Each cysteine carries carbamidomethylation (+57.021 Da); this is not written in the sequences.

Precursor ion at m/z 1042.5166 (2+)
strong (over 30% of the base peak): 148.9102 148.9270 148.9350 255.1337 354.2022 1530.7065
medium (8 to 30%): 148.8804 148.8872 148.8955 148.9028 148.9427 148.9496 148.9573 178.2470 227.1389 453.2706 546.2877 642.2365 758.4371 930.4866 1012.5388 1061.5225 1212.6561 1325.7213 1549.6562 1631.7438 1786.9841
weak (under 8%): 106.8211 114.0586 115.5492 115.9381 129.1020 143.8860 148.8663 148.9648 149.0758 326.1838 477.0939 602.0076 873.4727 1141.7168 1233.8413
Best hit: (+26.02)-VEVVTPEENMGDVIGDLNK (0.90)
PTMs: an acetaldehyde adduct on the N-terminus; Matched intensity: 48%; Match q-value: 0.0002; Species: Prevotella intermedia; Order taken from the database: V1-E2, P6-N9, V13-I14, G15-K19
Peak annotations:
546.2877 → y5
758.4371 → y7
873.4727 → y8
930.4866 → y9
1061.5225 → y10
1530.7065 → y14
1631.7438 → y15
255.1337 → b2
354.2022 → b3
453.2706 → b4
129.1020 → y1-H2O
227.1389 → a2

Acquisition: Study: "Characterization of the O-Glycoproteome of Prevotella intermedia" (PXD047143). Sample: Prevotella intermedia ATCC 25611 = DSM 20706. Sample details: strain: ATCC 25611. Proteins were subjected to digestion with trypsin. The instrument used was Orbitrap Fusion Lumos.